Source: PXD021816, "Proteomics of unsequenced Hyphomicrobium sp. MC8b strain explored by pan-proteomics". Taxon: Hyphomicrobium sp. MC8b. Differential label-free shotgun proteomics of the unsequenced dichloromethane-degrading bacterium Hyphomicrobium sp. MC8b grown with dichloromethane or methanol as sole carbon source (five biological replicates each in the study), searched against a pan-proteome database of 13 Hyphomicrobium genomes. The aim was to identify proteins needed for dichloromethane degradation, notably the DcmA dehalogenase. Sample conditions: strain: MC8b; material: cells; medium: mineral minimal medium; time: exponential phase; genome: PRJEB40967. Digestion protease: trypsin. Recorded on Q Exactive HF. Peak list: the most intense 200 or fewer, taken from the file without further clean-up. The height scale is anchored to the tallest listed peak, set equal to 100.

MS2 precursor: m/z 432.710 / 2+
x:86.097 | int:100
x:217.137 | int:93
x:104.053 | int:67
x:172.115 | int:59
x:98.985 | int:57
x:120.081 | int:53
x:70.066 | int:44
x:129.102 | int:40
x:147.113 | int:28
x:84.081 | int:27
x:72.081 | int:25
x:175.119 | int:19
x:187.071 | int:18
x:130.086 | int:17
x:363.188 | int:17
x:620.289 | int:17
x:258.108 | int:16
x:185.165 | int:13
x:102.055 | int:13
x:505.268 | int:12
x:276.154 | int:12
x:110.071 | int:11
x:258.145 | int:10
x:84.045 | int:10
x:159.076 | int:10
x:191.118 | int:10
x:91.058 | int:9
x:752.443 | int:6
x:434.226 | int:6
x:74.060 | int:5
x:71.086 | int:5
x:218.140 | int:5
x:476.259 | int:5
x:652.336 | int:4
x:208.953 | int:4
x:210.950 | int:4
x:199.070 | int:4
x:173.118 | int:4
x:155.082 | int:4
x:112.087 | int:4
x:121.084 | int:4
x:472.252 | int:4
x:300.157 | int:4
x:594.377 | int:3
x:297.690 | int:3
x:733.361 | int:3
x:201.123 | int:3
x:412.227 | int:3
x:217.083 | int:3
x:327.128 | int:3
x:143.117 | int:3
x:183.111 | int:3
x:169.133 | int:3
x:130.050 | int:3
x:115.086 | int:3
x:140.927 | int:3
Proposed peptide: MIDAASEK (confidence 99%)
Modified residues: none | Chemical formula: C35H61N9O14S | Theoretical neutral mass: 863.4059 Da | Matched intensity: 57% | Cleavages seen: 6 of 7 | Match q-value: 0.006 | Order not fixed by the main ion series: none
Peak labels:
ion	m/z
y1	147.11
y2	276.15
y3	363.19
y5	505.27
y6	620.29
y7	733.36
y1-H2O	129.10
y1-NH3	130.09
y2-H2O	258.15
a2	217.14
int AS	159.08
int DA	187.07
int SE-H2O	199.07
int SE	217.08
int DAA	258.11
int IDA	300.16
imm E-H2O	84.05
imm K-NH3	84.08
imm L/I	86.10
imm E	102.06
imm M	104.05
a2 M+1	218.14